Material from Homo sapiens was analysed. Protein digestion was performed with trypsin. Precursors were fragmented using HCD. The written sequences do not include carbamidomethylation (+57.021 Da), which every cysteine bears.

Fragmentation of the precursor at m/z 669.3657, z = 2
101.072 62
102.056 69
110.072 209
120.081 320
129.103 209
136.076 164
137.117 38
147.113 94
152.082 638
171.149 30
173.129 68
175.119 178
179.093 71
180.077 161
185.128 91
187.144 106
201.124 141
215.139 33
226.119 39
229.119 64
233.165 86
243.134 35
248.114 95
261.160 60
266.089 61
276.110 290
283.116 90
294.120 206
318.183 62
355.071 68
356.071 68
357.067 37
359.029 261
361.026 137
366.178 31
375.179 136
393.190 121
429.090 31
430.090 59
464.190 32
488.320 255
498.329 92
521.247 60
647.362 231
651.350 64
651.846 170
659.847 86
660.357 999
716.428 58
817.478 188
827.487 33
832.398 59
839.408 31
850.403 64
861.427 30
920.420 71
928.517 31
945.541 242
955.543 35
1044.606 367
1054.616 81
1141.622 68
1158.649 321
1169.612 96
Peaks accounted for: 175.119 (y(1) +R), 488.320 (y(4) +IIS), 716.428 (y(6) +LD), 817.478 (y(7) +T), 945.541 (y(8) +Q), 1044.606 (y(9) +V), 1158.649 (y(10) +N), 180.077 (b(1) +[Acetyl]-H), 294.120 (b(2) +N), 393.190 (b(3) +V), 521.247 (b(4) +Q), 850.403 (b(7) +TLD), 928.517 (y(8)-NH3), 1141.622 (y(10)-NH3), 276.110 (b(2)-H2O), 375.179 (b(3)-H2O), 832.398 (b(7)-H2O), 152.082 (a(1)), 660.357 (p-H2O++), 173.129 (int(IS-CO)), 187.144 (int(TL-CO)), 201.124 (int(IS)), 215.139 (int(TL)), 229.119 (int(LD)), 101.072 (imm. Q), 110.072 (imm. H)
Top candidate: [Acetyl]-HNVQTLDIISR - firm
PTMs: acetylation on the N-terminus
Molecular formula: C57H96N18O19
Mass error: +5.2 ppm
Bond coverage: 7 of 10
From protein: Amidophosphoribosyltransferase (PPAT, Q06203)
Residues: 261-271
Stretches of unproven order: L6-D7, I8-S10